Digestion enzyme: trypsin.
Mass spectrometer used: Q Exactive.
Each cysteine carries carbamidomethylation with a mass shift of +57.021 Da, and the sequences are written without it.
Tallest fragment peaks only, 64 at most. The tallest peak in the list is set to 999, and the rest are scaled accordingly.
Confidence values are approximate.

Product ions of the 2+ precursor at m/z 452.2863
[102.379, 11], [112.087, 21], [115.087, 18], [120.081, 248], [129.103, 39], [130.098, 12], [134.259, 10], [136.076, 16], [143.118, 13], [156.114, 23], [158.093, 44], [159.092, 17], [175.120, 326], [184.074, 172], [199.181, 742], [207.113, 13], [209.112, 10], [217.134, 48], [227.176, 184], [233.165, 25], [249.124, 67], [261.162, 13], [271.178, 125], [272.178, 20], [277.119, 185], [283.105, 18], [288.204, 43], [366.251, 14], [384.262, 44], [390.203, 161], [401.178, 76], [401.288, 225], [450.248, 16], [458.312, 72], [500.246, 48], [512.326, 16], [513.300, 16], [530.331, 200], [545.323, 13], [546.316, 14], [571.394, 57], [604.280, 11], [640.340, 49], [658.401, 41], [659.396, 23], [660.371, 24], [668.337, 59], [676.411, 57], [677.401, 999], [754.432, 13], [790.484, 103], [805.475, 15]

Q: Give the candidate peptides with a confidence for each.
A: LIFELIR
Posterior probability: 0.99

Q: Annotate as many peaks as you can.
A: {"112.09": "imm R-NH3", "120.08": "imm F", "158.09": "y1-NH3", "175.12": "y1", "199.18": "a2", "227.18": "b2", "233.17": "internal-IF-CO", "249.12": "internal-FE-CO", "261.16": "internal-IF", "271.18": "y2-NH3", "277.12": "internal-FE", "288.20": "y2", "384.26": "y3-NH3", "390.20": "internal-IFE", "401.29": "y3", "512.33": "y4-H2O", "513.30": "y4-NH3", "530.33": "y4", "659.40": "y5-H2O", "660.37": "y5-NH3", "677.40": "y5", "790.48": "y6"}

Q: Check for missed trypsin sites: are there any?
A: The peptide contains none.

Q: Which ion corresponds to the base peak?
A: The ion observed at m/z 677.401 is y5. It represents the last 5 residues (FELIR), charge 1+.

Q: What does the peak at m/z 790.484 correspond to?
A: The signal at m/z 790.484 is annotated y6: the last 6 residues (IFELIR), charge 1+.

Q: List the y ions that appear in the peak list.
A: y1, y2, y3, y4, y5 and y6.